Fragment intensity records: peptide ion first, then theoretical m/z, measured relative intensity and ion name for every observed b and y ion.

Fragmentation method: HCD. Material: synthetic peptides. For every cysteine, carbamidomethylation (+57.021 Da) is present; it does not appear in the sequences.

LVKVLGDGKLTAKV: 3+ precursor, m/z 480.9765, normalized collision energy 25
118.086 12 y1
213.160 25 b2
246.181 5 y2
266.179 2 y5++
317.218 3 y3
330.226 2 y6++
341.255 6 b3
358.737 69 y7++
363.231 1 b7++
416.250 1 y8++
418.266 9 y4
440.323 11 b4
444.761 7 y9++
455.790 3 b9++
501.303 18 y10++
512.332 3 b10++
531.350 15 y5
550.837 29 y11++
553.407 6 b5
562.856 1 b11++
598.374 9 b12++
610.429 1 b6
614.885 100 y12++
662.422 12 b13++
664.419 12 y13++
716.466 1 y7
725.456 15 b7
782.477 1 b8
831.493 1 y8
888.515 3 y9
910.572 1 b9
1001.599 3 y10
1100.667 1 y11
1195.741 1 b12

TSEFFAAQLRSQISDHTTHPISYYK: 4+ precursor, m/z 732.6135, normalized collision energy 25
147.113 4 y1
189.087 22 b2
318.130 14 b3
465.198 8 b4
560.271 3 y4
576.296 3 b10++
623.814 6 y10++
644.990 8 y16+++
682.685 7 y17+++
725.371 12 y18+++
749.050 33 y19+++
770.408 7 y6
772.729 69 y20+++
821.752 100 y21+++
870.775 99 y22+++
913.789 99 y23+++
942.800 24 y24+++
1008.515 4 y8
1123.072 2 y19++

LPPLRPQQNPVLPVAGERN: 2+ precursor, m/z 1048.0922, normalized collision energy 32
133.061 3 y1
211.144 27 b2
289.162 36 y2
308.197 15 b3
421.281 6 b4
475.226 4 y4
522.801 8 b9++
546.263 9 y5
571.327 7 b10++
577.382 55 b5
620.862 18 b11++
677.404 12 b12++
742.384 40 y7
759.905 8 y14++
802.493 8 b7
837.955 11 y15++
855.468 15 y8
930.552 9 b8
943.024 38 y17++
982.065 100 b18++
1044.595 38 b9
1051.589 43 y10
1165.632 11 y11
1240.716 27 b11
1353.800 62 b12
1518.802 67 y14
1549.921 10 b14
1620.958 5 b15
1807.022 10 b17

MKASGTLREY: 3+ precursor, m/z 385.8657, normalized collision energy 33
182.081 37 y1
260.143 8 b2
331.180 4 b3
467.225 78 y3
475.233 5 b5
512.775 4 y9++
576.281 3 b6
580.309 100 y4
681.357 12 y5
738.378 7 y6
825.410 16 y7
896.447 11 y8

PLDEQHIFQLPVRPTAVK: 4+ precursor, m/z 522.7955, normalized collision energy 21
147.113 15 y1
211.144 15 b2
326.171 4 b3
360.669 30 b6++
417.211 30 b7++
434.274 4 y8++
455.214 15 b4
456.950 7 y12+++
490.745 4 b8++
490.816 3 y9++
502.637 7 y13+++
545.323 21 y14+++
554.775 4 b9++
588.337 9 y15+++
611.317 3 b10++
615.000 15 b16+++
626.679 100 y16+++
628.380 51 y11++
648.023 17 b17+++
664.374 62 y17+++
684.922 22 y12++
720.331 9 b6
921.997 11 b16++

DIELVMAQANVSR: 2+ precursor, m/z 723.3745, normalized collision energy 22
175.119 5 y1
229.118 21 b2
262.151 17 y2
358.161 48 b3
361.219 6 y3
438.721 1 y8++
471.245 59 b4
475.262 15 y4
488.256 2 y9++
544.798 3 y10++
546.299 23 y5
570.313 51 b5
609.319 15 y11++
674.358 33 y6
701.354 18 b6
745.395 54 y7
772.391 14 b7
876.436 100 y8
900.450 4 b8
971.487 7 b9
975.504 43 y9
1085.530 1 b10
1088.588 15 y10
1184.598 7 b11
1217.631 9 y11
1271.630 1 b12

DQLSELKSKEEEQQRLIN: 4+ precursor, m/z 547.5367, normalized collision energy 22
133.061 23 y1
244.093 22 b2
246.145 2 y2
322.198 1 y5++
357.177 3 b3
515.330 1 y4
538.965 4 y13+++
558.272 1 b14+++
581.979 1 y14+++
610.306 2 b15+++
610.990 20 y15+++
648.001 7 b16+++
648.685 100 y16+++
685.695 26 b17+++
687.355 2 y11++
691.371 4 y17+++
872.465 1 y14++
971.497 1 b16++

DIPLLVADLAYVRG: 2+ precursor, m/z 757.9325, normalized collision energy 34
229.118 15 b2
232.140 11 y2
326.171 31 b3
331.209 9 y3
439.255 28 b4
494.272 21 y4
552.339 10 b5
565.309 24 y5
643.877 6 y12++
651.408 2 b6
678.393 65 y6
722.445 2 b7
793.420 39 y7
837.472 1 b8
864.457 100 y8
963.526 93 y9
1076.610 69 y10
1189.694 21 y11
1286.747 24 y12

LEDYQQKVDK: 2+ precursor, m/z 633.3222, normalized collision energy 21
147.113 22 y1
243.134 28 b2
262.140 26 y2
358.161 23 b3
361.208 10 y3
454.745 11 y7++
489.303 7 y4
512.259 100 y8++
521.224 7 b4
560.269 3 b9++
576.780 30 y9++
617.362 12 y5
649.283 4 b5
745.420 15 y6
777.341 4 b6
905.436 4 b7
908.484 21 y7
1004.505 20 b8
1023.511 41 y8
1119.532 24 b9

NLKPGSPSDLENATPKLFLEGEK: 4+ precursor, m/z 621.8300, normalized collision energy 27
147.113 11 y1
228.134 28 b2
299.171 6 b6++
333.177 12 y3
347.698 13 b7++
356.229 6 b3
391.214 4 b8++
448.727 14 b9++
462.219 6 y4
482.279 3 y8++
505.269 3 b10++
510.303 4 b5
530.291 6 y14+++
530.805 24 y9++
575.304 5 y5
581.329 19 y10++
597.336 66 b6
616.848 11 y11++
629.995 100 y17+++
673.869 60 y12++
710.364 31 y20+++
722.372 12 y6
738.391 88 y13++
753.062 41 y21+++
794.933 43 y14++
835.456 9 y7
852.446 58 y15++
895.962 46 y16++
896.447 70 b9
944.489 11 y17++
1016.515 4 y19++
1060.604 18 y9
1065.042 8 y20++

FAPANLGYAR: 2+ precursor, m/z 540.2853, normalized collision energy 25
175.119 1 y1
219.113 6 b2
246.156 1 y2
316.166 1 b3
347.188 1 y6++
382.706 1 y7++
387.203 1 b4
409.219 1 y3
431.233 100 y8++
466.241 7 y4
466.751 4 y9++
501.246 1 b5
579.325 3 y5
614.330 1 b6
693.368 7 y6
764.405 4 y7
861.458 18 y8
932.495 1 y9

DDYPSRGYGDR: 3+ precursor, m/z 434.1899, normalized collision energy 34
175.119 17 y1
231.061 8 b2
290.146 1 y2
347.167 2 y3
362.180 2 y6++
394.124 1 b3
405.696 12 y7++
454.223 100 y8++
510.231 1 y4
535.754 24 y9++
567.252 3 y5
593.268 2 y10++
1011.417 1 b9